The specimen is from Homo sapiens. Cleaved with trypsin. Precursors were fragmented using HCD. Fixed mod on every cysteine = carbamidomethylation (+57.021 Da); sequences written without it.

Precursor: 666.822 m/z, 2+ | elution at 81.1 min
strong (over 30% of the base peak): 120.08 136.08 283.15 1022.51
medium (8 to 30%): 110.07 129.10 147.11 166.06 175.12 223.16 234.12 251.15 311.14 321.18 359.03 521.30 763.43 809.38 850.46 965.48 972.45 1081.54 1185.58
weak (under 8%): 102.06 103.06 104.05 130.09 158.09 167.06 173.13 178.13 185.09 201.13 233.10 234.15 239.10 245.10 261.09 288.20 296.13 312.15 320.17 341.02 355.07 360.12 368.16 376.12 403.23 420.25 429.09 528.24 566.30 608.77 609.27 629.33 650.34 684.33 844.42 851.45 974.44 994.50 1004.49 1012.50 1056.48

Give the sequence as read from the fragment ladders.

A precursor at m/z 666.822 with charge 2+ means a neutral mass of 1331.629 Da.

Series: y; read from: C-terminus; start: water plus a proton (19.018):
y1 147.11: +128.09 = K
y2 234.15: +87.04 = S
y3 321.18: +87.03 = S
y4 420.25: +99.07 = V
y5 521.30: +101.05 = T
y6 650.34: +129.04 = E
y7 763.43: +113.09 = L/I
y8 850.46: +87.03 = S
y9 965.48: +115.02 = possibly D
y10 1022.51: +57.03 = G
y11 1185.58: +163.07 = Y
Delta (MH+ - last y): 147.06 = F

b ladder (N-terminus first), start = proton (1.007):
b2 311.14: +310.13 = possibly F + Y (order not shown)
b3 368.16: +57.02 = G

These singly charged ions give only part of the sequence: FYG{115.02}SLETVSSK. L is written for L/I.

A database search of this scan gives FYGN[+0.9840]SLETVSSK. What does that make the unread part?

N[+0.9840] weighs 115.027, for the gap of 115.02.
Calculated mass 1331.625 Da; observed 1331.629 Da.

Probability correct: 99%
Fragment assignments:
102.06 E immonium
120.08 F immonium
129.10 y1-H2O
130.09 y1-NH3
136.08 Y immonium
147.11 y1
173.13 internal SL-CO
201.13 internal SL
234.15 y2
283.15 a2
311.14 b2
321.18 y3
368.16 b3
420.25 y4
521.30 y5
650.34 y6
763.43 y7
850.46 y8
965.48 y9
1004.49 y10-H2O
1022.51 y10
1185.58 y11